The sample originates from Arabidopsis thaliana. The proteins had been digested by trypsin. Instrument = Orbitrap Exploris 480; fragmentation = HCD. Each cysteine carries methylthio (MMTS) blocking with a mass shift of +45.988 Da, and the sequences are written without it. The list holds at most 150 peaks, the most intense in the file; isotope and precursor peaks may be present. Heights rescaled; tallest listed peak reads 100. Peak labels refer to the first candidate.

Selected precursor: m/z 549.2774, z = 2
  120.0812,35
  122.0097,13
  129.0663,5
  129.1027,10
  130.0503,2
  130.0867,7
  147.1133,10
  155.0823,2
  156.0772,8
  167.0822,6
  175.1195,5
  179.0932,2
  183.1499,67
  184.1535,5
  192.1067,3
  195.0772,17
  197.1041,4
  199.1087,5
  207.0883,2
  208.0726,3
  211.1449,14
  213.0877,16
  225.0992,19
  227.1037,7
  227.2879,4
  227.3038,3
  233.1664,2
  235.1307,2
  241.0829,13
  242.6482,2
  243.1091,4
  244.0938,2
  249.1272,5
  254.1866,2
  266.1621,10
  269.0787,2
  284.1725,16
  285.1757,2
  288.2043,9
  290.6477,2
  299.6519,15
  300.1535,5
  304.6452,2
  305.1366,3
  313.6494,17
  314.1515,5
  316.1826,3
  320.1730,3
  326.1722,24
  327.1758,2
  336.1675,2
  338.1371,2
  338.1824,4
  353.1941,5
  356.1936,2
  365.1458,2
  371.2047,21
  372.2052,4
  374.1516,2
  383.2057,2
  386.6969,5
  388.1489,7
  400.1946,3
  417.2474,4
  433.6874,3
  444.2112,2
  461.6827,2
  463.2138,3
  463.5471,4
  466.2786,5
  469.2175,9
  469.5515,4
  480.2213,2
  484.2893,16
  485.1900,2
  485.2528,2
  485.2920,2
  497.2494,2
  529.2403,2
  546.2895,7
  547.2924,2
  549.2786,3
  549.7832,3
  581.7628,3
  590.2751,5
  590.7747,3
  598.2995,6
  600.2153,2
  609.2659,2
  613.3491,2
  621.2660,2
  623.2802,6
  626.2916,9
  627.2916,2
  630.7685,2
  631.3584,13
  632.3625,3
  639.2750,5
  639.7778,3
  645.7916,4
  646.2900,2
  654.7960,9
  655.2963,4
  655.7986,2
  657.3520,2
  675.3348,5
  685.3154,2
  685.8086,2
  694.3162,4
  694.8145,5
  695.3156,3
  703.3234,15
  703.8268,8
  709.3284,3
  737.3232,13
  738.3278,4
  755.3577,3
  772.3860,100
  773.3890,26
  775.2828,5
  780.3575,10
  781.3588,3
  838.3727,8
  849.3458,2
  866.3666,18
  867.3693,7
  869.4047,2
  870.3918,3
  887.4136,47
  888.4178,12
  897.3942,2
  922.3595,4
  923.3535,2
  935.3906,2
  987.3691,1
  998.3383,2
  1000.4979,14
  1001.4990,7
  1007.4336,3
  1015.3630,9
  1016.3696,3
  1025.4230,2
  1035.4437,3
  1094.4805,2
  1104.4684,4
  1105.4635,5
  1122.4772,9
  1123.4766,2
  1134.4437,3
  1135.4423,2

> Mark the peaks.
175.12 (y1 +R), 288.20 (y2 +L), 417.25 (y3 +E), 546.29 (y4 +E), 675.33 (y5 +E), 772.39 (y6 +P), 386.70 (y6^2), 887.41 (y7 +D), 444.21 (y7^2), 1000.50 (y8 +I), 211.14 (b2 +PI), 326.17 (b3 +D), 755.36 (y6-17), 869.40 (y7-18), 870.39 (y7-17), 183.15 (a2), 549.28 (precursor^2), 485.19 (int PEEE), 184.15 (a2 13C), 327.18 (b3 13C), 547.29 (y4 13C), 549.78 (precursor^2 13C), 773.39 (y6 13C), 888.42 (y7 13C), 1001.50 (y8 13C)

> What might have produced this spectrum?
PIDPEEELR
ID confidence: very strong, 99%
Could also be: -

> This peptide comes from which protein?
Dynamin-2A (DRP2A, Q9SE83), residues 723 to 731; the same sequence is also encoded elsewhere (other genes: 4).

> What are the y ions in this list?
y1, y2, y3, y4, y5, y6, y7 and y8.